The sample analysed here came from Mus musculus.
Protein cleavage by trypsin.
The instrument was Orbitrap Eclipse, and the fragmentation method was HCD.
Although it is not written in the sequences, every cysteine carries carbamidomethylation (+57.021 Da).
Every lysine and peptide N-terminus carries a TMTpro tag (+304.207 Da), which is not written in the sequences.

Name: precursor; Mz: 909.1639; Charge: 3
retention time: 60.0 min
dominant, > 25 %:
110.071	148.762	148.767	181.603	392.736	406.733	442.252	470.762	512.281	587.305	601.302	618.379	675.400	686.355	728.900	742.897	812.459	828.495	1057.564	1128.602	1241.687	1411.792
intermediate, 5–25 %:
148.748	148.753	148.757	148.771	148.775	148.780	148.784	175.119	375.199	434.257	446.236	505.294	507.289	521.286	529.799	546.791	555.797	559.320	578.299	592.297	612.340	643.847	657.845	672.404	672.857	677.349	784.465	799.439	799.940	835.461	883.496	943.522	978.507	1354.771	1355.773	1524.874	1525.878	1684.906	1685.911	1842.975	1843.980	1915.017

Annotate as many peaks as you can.
110.071 = immonium H; 175.119 = y1; 375.199 = y3; 406.733 = b5++; 434.257 = b1; 442.252 = b6++; 446.236 = y4; 470.762 = b7++; 505.294 = b2; 512.281 = b8-H2O++; 521.286 = b8++; 555.797 = y11-H2O++; 559.320 = y5; 592.297 = b9-H2O++; 601.302 = b9++; 612.340 = y12-H2O++; 618.379 = b3; 657.845 = b10++; 672.404 = y6; 675.400 = b4; 677.349 = b11-H2O++; 686.355 = b11++; 742.897 = b12++; 784.465 = a5; 799.439 = b13++; 799.940 = b13++ iso1; 812.459 = b5; 828.495 = y8; 883.496 = b6; 943.522 = y9; 1057.564 = y10; 1128.602 = y11; 1241.687 = y12; 1354.771 = y13; 1355.773 = y13 iso1; 1411.792 = y14; 1524.874 = y15; 1525.878 = y15 iso1; 1684.906 = y16; 1685.911 = y16 iso1; 1842.975 = y18; 1843.980 = y18 iso1

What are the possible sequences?
EAIGHAGTCLGILANDGVLLAAER (confidence 99%)

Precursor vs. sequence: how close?
Using the theoretical m/z of 909.1591, one obtains an error of +5.3 ppm.

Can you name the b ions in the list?
b1, b2, b3, b4, b5, b6, b7, b8, b9, b10, b11, b12 and b13.